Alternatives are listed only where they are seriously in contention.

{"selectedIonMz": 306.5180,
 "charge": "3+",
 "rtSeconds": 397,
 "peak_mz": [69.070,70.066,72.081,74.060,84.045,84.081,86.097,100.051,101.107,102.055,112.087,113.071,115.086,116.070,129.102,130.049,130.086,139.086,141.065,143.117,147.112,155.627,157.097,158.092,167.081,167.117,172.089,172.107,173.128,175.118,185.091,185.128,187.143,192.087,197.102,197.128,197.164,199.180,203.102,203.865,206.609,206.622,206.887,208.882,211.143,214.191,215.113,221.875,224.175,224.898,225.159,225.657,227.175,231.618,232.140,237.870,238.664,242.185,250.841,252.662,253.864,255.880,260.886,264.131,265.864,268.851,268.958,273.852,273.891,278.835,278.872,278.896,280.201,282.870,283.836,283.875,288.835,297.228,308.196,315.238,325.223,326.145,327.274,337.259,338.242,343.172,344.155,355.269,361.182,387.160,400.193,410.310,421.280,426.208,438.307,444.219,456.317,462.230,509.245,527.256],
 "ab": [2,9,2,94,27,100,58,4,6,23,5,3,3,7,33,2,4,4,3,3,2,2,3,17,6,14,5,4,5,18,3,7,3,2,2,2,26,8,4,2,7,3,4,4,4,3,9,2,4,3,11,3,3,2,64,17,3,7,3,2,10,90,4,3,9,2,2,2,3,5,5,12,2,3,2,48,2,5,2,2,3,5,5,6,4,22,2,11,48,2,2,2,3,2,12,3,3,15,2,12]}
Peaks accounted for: imm T = 74.06, imm E-H2O = 84.05, imm K-NH3 = 84.08, imm L/I = 86.10, a1 = 101.11, imm E = 102.06, imm R-NH3 = 112.09, y1-NH3 = 158.09, y3-H2O++ = 172.09, y1 = 175.12, a2 = 214.19, y2-NH3 = 215.11, b2-H2O = 224.18, b2-NH3 = 225.16, y4++ = 231.62, y2 = 232.14, b2 = 242.19, a3 = 327.27, b3-H2O = 337.26, b3-NH3 = 338.24, y3-H2O = 343.17, y3-NH3 = 344.16, b3 = 355.27, y3 = 361.18, b4-H2O = 438.31, y4-H2O = 444.22, b4 = 456.32, y4 = 462.23
Candidate: KILTTEGR
Confidence: 99%
PTMs: none
Formula: C39H72N12O13
Theoretical neutral mass: 916.5342 Da
Bonds covered: 6 of 7
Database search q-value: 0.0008
Source protein: ATP-dependent RNA helicase A (Dhx9, O70133)
Protein positions: 1013-1020
Taxon: Mus musculus

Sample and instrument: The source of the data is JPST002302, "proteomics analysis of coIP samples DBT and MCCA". The sample comes from Mus musculus. Sample conditions: genotype: wild type; treatment: IgG control pull-down. The digestion used trypsin. Spectra were recorded on Q Exactive using HCD fragmentation.